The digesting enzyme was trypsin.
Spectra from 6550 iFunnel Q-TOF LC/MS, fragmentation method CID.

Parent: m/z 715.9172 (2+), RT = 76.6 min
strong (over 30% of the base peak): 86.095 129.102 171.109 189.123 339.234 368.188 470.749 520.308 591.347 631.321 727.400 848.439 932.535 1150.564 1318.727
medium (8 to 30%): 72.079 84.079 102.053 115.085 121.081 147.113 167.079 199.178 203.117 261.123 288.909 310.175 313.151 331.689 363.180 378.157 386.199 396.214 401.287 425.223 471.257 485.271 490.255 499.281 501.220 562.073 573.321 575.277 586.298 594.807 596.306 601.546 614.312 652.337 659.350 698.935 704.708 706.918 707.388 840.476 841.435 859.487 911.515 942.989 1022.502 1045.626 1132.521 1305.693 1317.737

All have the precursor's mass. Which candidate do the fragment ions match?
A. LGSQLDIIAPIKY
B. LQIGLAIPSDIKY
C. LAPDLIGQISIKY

A - LGSQLDIIAPIKY. Compare the matched b and y ions: 12 for A, 2 for B and 2 for C.

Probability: 99%
Annotation: imm(L/I) = 86.095, y4+ = 520.308, y5+ = 591.347, b2+ = 171.109, b7+ = 727.400, y8+ = 932.535, b4-H2O+ = 368.188, p-H2O++ = 706.918, b5+ = 499.281, y2+ = 310.175, imm(K-NH3) = 84.079, b4+ = 386.199, y9+ = 1045.626, y12+ = 1317.737, b6-H2O+ = 596.306, b8+ = 840.476, b6+ = 614.312, b9+ = 911.515